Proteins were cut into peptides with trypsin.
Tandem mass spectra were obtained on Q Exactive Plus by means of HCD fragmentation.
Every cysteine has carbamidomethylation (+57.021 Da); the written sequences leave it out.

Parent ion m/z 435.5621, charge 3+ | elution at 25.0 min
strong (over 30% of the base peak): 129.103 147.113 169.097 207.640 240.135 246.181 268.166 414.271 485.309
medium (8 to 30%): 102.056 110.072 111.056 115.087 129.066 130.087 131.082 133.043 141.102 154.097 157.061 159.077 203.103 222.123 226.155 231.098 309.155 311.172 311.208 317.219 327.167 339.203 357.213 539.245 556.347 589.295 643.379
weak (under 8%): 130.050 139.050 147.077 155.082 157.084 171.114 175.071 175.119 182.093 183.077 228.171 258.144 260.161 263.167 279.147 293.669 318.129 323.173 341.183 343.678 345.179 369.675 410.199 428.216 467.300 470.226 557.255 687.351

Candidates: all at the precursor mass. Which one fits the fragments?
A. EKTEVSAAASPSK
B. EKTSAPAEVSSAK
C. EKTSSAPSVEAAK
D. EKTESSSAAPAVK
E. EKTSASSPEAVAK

Best fit: D
Number of matched b and y ions: 2 for A, 2 for B, 2 for C, 9 for D and 3 for E.

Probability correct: 99%
Peak identities:
mz,ion
102.056,a1
129.103,y1-H2O
130.087,y1-NH3
131.082,internal-SA-CO
141.102,internal-AP-CO
147.077,internal-SS-CO
147.113,y1
157.061,internal-SS-H2O
159.077,internal-SA
169.097,internal-AP
171.114,internal-AV
175.071,internal-SS
203.103,internal-TE-CO
207.640,y4²⁺
228.171,y2-H2O
231.098,internal-TE
240.135,b2-H2O
246.181,y2
258.144,b2
268.166,internal-PAV
311.172,internal-AAPA
317.219,y3
318.129,internal-TES
327.167,internal-SAAP
339.203,internal-APAV
341.183,b3-H2O
414.271,y4
470.226,b4-H2O
485.309,y5
556.347,y6
557.255,b5-H2O
643.379,y7